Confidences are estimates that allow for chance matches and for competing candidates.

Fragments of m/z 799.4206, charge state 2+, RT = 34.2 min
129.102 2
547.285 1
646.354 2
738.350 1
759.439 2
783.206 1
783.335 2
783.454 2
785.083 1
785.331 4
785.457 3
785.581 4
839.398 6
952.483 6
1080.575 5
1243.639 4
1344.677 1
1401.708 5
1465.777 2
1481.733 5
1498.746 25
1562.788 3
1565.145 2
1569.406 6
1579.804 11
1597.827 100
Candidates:
* VPGTYKITASARGYN (confidence 99%)
Theoretical neutral mass: 1596.8260 Da; Backbone bonds with an ion: 8 of 14; Taxon: Bos taurus; Residues the ladder does not order: V1-P2, A9-Y14
Peak labels:
129.102 2 ?
547.285 1 internal PGTYK
646.354 2 b6
738.350 1 y7
759.439 2 b7
783.206 1 ?
783.335 2 ?
783.454 2 ?
785.083 1 ?
785.331 4 ?
785.457 3 ?
785.581 4 ?
839.398 6 y8
952.483 6 y9
1080.575 5 y10
1243.639 4 y11
1344.677 1 y12
1401.708 5 y13
1465.777 2 b14
1481.733 5 y14-NH3
1498.746 25 ?
1562.788 3 ?
1565.145 2 ?
1569.406 6 ?
1579.804 11 ?
1597.827 100 precursor

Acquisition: Taxonomy: Bos taurus. Cell lysis, BoLA-I depletion then BoLA-DR immunoaffinity capture (ILA-21), acid elution, RP-HPLC fractionation with odd/even pooling; nanoLC-MS/MS on PepMap C18, HCD top20 on Orbitrap Fusion Lumos or Q Exactive HF-X. Enzyme: none (no digestion step).